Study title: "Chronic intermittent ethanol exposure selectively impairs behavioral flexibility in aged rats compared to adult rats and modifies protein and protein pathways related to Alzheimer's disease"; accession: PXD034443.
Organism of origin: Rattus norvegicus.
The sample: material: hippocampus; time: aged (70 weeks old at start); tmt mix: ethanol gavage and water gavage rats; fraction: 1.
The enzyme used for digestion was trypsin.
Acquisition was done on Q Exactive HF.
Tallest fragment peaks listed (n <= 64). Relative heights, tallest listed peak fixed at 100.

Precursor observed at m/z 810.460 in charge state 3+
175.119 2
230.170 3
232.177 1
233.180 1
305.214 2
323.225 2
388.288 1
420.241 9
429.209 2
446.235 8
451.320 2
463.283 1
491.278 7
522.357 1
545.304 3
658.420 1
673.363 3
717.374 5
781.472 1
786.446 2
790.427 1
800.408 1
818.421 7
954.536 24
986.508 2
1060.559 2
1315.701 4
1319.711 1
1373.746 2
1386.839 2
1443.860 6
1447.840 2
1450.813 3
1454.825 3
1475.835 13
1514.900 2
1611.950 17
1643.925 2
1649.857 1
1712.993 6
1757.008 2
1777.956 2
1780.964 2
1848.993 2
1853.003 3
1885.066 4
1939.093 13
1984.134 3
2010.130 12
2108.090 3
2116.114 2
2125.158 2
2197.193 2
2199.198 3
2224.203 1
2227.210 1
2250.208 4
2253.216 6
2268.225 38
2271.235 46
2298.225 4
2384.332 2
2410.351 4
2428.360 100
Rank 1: [TMTpro]-DAPETPAGK[TMTpro]PALQVPSSR
Posterior probability: 99%
Modifications: a TMTpro tag on the N-terminus and a TMTpro tag on K9 | Intensity explained: 39% | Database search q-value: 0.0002
Marked peaks: y1 = 175.119; y4 = 446.235; y5 = 545.304; y6 = 673.363; y7 = 786.446; y9 = 954.536; y10 = 1386.839; y11 = 1443.860; y12 = 1514.900; y13 = 1611.950; y14 = 1712.993; y16 = 1939.093; y17 = 2010.130; b1 = 420.241; b2 = 491.278; b4 = 717.374; b5 = 818.421; b7 = 986.508; b9 = 1475.835; b11 = 1643.925; b12 = 1757.008; b13 = 1885.066; b14 = 1984.134; y4-NH3 = 429.209; b5-H2O = 800.408; a2 = 463.283; a5 = 790.427; a9 = 1447.840; int. PAGK[TMTpro] = 658.420; tag ion = 305.214